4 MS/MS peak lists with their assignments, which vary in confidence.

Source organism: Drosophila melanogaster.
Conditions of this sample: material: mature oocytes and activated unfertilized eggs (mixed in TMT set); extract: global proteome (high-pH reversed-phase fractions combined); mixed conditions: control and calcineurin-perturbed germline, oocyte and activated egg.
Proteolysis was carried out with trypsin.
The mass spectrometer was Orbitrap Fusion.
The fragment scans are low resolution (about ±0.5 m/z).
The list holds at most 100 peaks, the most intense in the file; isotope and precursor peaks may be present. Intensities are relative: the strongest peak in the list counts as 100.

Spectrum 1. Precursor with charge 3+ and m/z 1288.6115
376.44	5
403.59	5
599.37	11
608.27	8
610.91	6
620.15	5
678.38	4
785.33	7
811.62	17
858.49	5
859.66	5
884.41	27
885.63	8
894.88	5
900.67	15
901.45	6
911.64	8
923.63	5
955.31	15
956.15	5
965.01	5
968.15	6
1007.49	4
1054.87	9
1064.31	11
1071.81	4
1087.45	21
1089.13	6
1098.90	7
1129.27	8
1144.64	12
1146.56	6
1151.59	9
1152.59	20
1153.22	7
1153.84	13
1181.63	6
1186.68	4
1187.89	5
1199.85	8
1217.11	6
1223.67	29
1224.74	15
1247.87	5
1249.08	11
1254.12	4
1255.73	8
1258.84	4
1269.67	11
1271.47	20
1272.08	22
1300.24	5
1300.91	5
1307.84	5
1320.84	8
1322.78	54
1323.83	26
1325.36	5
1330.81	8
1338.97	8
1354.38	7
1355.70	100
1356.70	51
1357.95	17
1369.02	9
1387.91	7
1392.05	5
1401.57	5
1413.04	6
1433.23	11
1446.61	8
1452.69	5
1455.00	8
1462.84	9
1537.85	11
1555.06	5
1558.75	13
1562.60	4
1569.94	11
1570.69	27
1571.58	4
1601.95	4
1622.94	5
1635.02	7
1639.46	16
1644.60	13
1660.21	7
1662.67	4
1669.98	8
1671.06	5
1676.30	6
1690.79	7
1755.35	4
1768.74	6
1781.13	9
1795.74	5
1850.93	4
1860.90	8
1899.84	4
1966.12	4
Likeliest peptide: [TMT6plex]-TSSGVQS[Phospho]PVAVS[Phospho]PTPIDAPIDVPDSTAPEEEQPR picked at isotope +1 (long shot); else [TMT6plex]-TSSGVQS[Phospho]PVAVSPT[Phospho]PIDAPIDVPDSTAPEEEQPR picked at isotope +1 (long shot); else [TMT6plex]-TS[Phospho]SGVQSPVAVS[Phospho]PTPIDAPIDVPDSTAPEEEQPR picked at isotope +1 (long shot); else [TMT6plex]-TSS[Phospho]GVQSPVAVS[Phospho]PTPIDAPIDVPDSTAPEEEQPR picked at isotope +1 (long shot)
Positional isomers that this scan does not fully resolve.
Interpreted peaks (best match):
1355.70,y12
1322.78,b11
1356.70,y12+i
1223.67,b10
884.41,y7
1323.83,b11+i
1272.08,y24-H3PO4^2
1271.47,y23^2
1152.59,b9
955.31,y8
900.67,b16-H3PO4^2
1558.75,a13
1569.94,y14
1537.85,y28^2
1455.00,b26^2 or y13
1320.84,y24^2
1098.90,b20-H3PO4^2
858.49,b7-H3PO4
956.15,y8+i
1187.89,y22^2
1850.93,y17
1966.12,y18
678.38,y12^2
1601.95,y29^2

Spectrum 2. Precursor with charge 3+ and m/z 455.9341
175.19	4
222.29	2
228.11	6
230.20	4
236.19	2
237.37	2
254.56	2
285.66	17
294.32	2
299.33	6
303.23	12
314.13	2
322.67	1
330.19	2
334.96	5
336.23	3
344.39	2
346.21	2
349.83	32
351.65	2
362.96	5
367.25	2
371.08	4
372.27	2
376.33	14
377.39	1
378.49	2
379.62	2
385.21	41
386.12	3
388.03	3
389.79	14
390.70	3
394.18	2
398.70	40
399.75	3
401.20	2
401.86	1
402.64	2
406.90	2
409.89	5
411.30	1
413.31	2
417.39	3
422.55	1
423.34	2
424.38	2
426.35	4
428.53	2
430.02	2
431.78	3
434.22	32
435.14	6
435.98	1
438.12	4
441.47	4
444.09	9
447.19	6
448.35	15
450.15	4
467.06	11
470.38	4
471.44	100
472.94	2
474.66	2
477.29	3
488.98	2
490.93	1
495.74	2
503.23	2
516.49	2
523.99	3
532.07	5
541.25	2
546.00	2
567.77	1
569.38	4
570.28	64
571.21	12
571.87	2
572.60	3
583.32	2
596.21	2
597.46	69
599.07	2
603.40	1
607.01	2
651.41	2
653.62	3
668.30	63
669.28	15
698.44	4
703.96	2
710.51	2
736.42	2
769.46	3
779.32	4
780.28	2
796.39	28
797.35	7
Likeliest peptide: K[TMT6plex]LVQAYMQR (very likely)
PTMs: a TMT 6/10/11-plex tag on K1
Interpreted peaks:
471.44,b2
597.46,y4
668.30,y5
385.21,b5^2
398.70,y6^2
434.22,y3
349.83,b4^2
796.39,y6
285.66,b3^2
448.35,y7^2
669.28,y5+i
376.33,b5-H2O^2
303.23,y2
467.06,b6^2
797.35,y6+i
299.33,y4^2
435.14,y3+i
175.19,y1
698.44,b4
769.46,b5

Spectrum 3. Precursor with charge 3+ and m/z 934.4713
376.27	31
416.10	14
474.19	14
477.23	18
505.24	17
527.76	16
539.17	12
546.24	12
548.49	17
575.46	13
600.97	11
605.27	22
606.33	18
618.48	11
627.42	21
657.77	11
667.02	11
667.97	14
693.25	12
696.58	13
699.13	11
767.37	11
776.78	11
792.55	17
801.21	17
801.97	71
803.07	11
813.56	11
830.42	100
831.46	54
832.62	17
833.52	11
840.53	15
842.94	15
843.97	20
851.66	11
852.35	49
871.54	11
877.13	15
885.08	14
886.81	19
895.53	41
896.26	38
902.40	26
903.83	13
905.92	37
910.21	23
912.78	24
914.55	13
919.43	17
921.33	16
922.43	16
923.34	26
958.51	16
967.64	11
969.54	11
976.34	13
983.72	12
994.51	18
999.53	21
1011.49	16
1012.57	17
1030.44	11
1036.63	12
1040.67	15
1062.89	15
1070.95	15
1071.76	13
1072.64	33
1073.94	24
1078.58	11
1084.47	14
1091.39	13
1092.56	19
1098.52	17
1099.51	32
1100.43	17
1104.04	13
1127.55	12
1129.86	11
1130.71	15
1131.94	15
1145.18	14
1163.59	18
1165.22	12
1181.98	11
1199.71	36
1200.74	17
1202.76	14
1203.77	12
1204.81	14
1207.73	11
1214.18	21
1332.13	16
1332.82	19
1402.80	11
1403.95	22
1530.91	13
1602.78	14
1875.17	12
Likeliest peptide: [TMT6plex]-GASTPDLSIMEAQATST[Phospho]PQ[Deamidated]GATK[TMT6plex] (likely); else [TMT6plex]-GASTPDLSIMEAQATST[Phospho]PQGATK[TMT6plex] picked at isotope +1 (long shot)
Deamidation and a 13C precursor both add about 1 Da.
Interpreted peaks (best match):
852.35,b15^2
895.53,b16^2
1099.51,y8
376.27,y1
605.27,y4
994.51,y7-H2O
477.23,y2
1012.57,y7
1100.43,y8+i
548.49,y3
922.43,y15^2
958.51,b8
1202.76,b10
1530.91,b13
914.55,y7-H3PO4
1203.77,b10+i
546.24,b4
1127.55,b20^2
1402.80,b12
1078.58,b20-H3PO4^2
871.54,b7
600.97,y9^2

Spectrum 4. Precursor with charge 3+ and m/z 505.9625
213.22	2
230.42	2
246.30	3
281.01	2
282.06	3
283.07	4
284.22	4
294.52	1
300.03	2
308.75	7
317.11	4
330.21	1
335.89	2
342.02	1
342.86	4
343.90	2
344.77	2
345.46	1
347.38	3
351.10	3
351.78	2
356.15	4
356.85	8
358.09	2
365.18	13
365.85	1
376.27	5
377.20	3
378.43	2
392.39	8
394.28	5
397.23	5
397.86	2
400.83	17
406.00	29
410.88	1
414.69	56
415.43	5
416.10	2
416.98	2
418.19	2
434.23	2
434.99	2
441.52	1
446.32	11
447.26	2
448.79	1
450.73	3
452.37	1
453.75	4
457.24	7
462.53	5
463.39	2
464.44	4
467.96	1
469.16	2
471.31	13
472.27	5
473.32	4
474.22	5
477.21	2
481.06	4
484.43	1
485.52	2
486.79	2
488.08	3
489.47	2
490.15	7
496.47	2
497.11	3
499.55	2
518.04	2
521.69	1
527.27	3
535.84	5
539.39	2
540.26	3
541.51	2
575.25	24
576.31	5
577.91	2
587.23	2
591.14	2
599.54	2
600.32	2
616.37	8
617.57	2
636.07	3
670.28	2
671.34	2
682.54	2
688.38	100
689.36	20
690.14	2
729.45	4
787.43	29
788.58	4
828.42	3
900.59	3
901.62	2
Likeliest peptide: GSNK[TMT6plex]LVLEEAAR (near certain)
PTMs: a TMT 6/10/11-plex tag on K4
Interpreted peaks:
688.38,y6
414.69,b6^2
787.43,y7
406.00,b6-H2O^2
575.25,y5
689.36,y6+i
471.31,b7^2
365.18,b5^2
446.32,y4
616.37,b4
576.31,y5+i
535.84,b8^2
394.28,y7^2
729.45,b5
317.11,y3
788.58,y7+i
900.59,y8
450.73,y8^2
344.77,y6^2
447.26,y4+i
901.62,y8+i